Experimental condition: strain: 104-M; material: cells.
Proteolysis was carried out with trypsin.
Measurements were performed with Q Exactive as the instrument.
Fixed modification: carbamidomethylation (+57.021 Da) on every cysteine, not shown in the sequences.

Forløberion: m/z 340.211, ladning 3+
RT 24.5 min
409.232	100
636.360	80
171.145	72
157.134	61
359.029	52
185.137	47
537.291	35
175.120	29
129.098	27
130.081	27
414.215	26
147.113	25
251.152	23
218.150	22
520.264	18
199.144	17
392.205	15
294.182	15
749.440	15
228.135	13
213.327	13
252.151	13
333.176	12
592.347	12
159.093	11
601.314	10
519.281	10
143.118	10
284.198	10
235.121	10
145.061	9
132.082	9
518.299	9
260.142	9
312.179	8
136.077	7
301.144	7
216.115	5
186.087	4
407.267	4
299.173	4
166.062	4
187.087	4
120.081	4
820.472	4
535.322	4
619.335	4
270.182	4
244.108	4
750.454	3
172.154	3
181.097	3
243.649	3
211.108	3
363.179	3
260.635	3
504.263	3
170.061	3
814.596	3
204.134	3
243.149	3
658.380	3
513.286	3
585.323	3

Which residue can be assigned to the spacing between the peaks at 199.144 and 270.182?
Difference 71.038, in line with alanine (A) (residue mass 71.037).

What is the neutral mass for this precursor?
The calculation (m/z − 1.00728) × 3 returns 1017.611 Da.

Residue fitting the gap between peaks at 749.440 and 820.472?
Spacing 71.032 -> alanine (A), residue mass 71.037.

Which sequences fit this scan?
VVAIVQPHR
How sure: confident, 99%

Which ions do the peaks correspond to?
175.12,y1
199.14,b2
260.64,y4-NH3^2
270.18,b3
284.20,int VAI
312.18,y2
363.18,int QPH
392.21,y3-NH3
409.23,y3
519.28,y4-H2O
520.26,y4-NH3
537.29,y4
619.34,y5-NH3
636.36,y5
749.44,y6
820.47,y7

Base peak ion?
m/z 409.232 corresponds to y3, i.e. the last 3 residues (PHR), charge 1+.

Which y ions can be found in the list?
y1, y2, y3, y4, y5, y6 and y7.